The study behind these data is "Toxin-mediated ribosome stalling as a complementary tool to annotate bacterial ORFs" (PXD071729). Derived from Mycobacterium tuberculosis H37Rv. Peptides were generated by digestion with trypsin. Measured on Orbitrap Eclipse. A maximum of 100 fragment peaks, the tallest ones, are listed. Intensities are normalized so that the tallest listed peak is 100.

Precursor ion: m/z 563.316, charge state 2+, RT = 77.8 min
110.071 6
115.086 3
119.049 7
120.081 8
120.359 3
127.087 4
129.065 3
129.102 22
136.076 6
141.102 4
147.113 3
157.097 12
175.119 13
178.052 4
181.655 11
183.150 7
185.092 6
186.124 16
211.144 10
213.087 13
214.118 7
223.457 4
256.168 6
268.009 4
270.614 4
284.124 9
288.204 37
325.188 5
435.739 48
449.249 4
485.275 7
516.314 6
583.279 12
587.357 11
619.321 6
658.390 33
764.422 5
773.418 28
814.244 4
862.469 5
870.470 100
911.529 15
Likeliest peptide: GVVPDAAIDLR (99%)
Modifications: none | Explained intensity: 68% | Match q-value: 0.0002 | Protein match: D-alanyl-D-alanine dipeptidase (lpqR, O53850) | Measured neutral mass: 1124.617 Da | Stretches of unproven order: G1-V2, I8-D9
Identified fragments: y1 at 175.119 | y2 at 288.204 | y4 at 516.314 | y5 at 587.357 | y6 at 658.390 | y7 at 773.418 | y8 at 870.470 | y8^2 at 435.739 | y9^2 at 485.275 | b2 at 157.097 | b3 at 256.168 | a2 at 129.102 | internal-PD-CO at 185.092 | internal-PD at 213.087 | internal-PDA at 284.124